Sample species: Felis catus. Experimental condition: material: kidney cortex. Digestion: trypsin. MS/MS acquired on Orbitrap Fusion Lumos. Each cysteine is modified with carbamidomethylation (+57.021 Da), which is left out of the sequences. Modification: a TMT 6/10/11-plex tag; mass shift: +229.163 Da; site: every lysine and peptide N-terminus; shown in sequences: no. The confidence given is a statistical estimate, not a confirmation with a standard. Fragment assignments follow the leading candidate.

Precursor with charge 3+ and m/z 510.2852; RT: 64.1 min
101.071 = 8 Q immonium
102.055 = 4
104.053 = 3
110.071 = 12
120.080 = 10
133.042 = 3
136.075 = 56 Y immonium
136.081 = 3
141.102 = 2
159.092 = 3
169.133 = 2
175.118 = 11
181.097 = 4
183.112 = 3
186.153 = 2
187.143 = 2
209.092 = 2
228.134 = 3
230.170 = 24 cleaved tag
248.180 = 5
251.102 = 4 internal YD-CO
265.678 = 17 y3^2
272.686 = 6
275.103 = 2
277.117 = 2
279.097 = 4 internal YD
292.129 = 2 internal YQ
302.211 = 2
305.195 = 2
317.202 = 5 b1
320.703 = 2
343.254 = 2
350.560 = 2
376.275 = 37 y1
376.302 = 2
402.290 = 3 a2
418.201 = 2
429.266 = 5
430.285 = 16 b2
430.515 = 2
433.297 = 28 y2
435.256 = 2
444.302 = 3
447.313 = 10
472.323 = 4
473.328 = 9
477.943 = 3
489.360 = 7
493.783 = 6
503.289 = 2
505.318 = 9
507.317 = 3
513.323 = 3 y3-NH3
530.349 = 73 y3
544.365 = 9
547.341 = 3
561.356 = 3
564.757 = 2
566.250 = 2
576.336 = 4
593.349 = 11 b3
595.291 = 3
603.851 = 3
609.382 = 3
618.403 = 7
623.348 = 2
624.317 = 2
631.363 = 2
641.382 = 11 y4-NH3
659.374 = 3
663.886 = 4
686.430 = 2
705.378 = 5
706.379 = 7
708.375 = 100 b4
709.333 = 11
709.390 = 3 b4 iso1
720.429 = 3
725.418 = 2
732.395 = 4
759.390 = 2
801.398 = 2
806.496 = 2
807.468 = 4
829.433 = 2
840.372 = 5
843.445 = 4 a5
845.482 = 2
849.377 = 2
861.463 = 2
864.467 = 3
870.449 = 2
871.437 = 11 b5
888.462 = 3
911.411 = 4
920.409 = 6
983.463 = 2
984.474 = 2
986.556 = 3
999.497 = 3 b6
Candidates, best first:
  SIYDYQPGK (confidence 99%)
Modifications: only the fixed ones; Monoisotopic mass: 1527.8339 Da; Intensity explained: 59%; Taxon: Felis catus; Residues the ladder does not order: none